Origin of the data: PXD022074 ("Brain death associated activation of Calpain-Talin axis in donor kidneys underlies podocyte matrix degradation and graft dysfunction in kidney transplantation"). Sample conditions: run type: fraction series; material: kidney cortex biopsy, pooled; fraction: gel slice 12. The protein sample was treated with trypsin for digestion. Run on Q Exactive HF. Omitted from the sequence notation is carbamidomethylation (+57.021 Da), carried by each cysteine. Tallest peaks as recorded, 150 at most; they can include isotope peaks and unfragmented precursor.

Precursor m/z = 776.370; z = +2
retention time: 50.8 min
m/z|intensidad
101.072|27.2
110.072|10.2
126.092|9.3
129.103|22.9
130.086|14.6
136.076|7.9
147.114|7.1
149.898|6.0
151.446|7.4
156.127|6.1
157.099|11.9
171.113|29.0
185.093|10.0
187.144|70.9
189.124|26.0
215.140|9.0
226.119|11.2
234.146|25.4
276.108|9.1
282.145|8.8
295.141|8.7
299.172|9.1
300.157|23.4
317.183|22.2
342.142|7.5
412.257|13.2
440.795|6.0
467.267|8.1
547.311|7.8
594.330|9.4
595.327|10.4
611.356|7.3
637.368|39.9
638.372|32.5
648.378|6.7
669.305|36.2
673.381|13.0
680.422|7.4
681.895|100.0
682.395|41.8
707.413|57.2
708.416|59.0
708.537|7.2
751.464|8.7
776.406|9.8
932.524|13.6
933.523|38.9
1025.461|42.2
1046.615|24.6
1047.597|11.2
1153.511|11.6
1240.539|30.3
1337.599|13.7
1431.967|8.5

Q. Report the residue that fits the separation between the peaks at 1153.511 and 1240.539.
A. The difference is 87.028, which corresponds to serine (S), residue mass 87.032.

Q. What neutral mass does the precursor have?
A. (m/z − 1.00728) × 2 = 1550.725 Da.

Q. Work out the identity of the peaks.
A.
187.144  a2
1025.461  y9
669.305  y12++
1240.539  y11
101.072  imm. Q
234.146  y2
129.103  y1-H2O
130.086  y1-NH3
1337.599  y12
1153.511  y10
215.140  b2
547.311  y5
147.114  y1

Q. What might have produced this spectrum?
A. {"TLPSQSEMMAEISK": "confident, 99%"}

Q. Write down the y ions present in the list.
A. y1, y2, y5, y9, y10, y11 and y12.

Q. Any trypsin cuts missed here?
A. No site was missed.

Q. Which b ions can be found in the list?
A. b2.